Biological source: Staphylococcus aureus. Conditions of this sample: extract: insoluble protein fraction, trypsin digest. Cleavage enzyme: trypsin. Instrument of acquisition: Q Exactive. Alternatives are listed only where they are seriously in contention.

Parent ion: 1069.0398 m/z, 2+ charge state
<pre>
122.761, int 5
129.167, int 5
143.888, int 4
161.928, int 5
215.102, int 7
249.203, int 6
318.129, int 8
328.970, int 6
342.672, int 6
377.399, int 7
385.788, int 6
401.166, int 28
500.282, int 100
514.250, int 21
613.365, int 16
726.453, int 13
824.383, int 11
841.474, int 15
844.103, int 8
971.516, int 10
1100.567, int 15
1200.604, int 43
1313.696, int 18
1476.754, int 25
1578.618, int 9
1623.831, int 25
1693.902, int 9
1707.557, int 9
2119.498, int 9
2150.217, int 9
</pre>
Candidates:
1. DVADIFYLTEEDLLPLDR - firm, 99%
Molecular formula: C97H149N21O33; Monoisotopic mass: 2136.0627 Da; Precursor neutral mass: 2136.065 Da
Peaks accounted for: y4+ = 500.28 | y10+ = 1200.60 | b4+ = 401.17 | y12+ = 1476.75 | y13+ = 1623.83 | b5+ = 514.25 | y11+ = 1313.70 | y5+ = 613.37 | y7+ = 841.47 | y6+ = 726.45 | b7+ = 824.38 | b2+ = 215.10